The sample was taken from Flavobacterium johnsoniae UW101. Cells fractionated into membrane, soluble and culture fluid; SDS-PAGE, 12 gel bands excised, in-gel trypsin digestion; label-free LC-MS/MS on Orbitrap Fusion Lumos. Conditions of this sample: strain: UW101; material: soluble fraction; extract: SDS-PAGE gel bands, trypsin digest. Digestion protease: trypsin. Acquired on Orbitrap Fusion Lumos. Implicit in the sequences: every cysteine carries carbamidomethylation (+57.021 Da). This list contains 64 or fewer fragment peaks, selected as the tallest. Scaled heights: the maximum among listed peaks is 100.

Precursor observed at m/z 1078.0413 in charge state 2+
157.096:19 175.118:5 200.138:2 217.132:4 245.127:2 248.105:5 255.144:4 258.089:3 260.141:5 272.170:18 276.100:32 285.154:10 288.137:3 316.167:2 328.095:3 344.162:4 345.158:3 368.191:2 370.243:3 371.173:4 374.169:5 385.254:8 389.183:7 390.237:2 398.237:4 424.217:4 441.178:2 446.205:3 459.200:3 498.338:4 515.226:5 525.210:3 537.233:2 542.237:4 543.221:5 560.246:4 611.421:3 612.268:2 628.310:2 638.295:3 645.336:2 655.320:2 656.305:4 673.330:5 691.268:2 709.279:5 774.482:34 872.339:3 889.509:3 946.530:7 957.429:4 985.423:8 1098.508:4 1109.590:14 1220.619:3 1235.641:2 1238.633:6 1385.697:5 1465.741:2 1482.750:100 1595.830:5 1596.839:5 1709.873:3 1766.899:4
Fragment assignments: 175.118 = y1 | 272.170 = y2 | 385.254 = y3 | 498.338 = y4 | 611.421 = y5 | 774.482 = y6 | 889.509 = y7 | 946.530 = y8 | 1109.590 = y9 | 1238.633 = y10 | 1385.697 = y11 | 1482.750 = y12 | 1595.830 = y13 | 1709.873 = y14 | 1766.899 = y15 | 276.100 = b2 | 389.183 = b3 | 446.205 = b4 | 560.246 = b5 | 673.330 = b6 | 255.144 = y2-17 | 1220.619 = y10-18 | 258.089 = b2-18 | 371.173 = b3-18 | 542.237 = b5-18 | 543.221 = b5-17 | 655.320 = b6-18 | 656.305 = b6-17 | 248.105 = a2 | 645.336 = a6 | 217.132 = internal PF-28 | 245.127 = internal PF | 285.154 = internal LGN | 374.169 = internal PFE | 390.237 = internal YLI | 398.237 = internal LGNI | 537.233 = internal PFEY | 709.279 = internal PFEYGD | 1596.839 = y13 13C
Best match: [Carbamyl]-TMLGNIPFEYGDYLIIPR, probability 50%